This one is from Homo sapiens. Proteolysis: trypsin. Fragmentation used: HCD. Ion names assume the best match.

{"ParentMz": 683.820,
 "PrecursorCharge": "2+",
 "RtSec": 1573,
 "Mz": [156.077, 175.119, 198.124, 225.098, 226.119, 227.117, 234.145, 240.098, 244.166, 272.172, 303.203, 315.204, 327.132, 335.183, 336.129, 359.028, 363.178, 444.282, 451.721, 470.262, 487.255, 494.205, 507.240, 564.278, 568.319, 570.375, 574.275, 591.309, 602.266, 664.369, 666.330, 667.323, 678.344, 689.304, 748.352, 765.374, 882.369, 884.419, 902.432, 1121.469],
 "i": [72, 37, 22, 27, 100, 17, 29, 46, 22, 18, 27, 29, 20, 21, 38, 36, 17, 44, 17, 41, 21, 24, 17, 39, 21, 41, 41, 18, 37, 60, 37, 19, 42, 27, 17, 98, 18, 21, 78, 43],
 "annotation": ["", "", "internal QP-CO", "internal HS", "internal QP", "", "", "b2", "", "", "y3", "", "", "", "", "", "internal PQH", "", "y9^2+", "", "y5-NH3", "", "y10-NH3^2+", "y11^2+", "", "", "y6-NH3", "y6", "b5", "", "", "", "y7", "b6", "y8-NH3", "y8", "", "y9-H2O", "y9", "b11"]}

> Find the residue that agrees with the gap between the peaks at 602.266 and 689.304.
The spacing of 87.038 matches serine (S), whose residue mass is 87.032.

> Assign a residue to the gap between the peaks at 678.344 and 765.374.
The difference is 87.030, which corresponds to serine (S), residue mass 87.032.

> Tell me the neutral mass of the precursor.
1365.625 Da, which is the difference m/z − 1.00728 multiplied by 2.

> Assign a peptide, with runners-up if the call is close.
1. [Gln->pyro-Glu]-QQPQHSSSSNGVK (near certain, 99%)

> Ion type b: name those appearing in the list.
b2, b5, b6 and b11.

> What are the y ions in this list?
y3, y6, y7, y8, y9 and y11.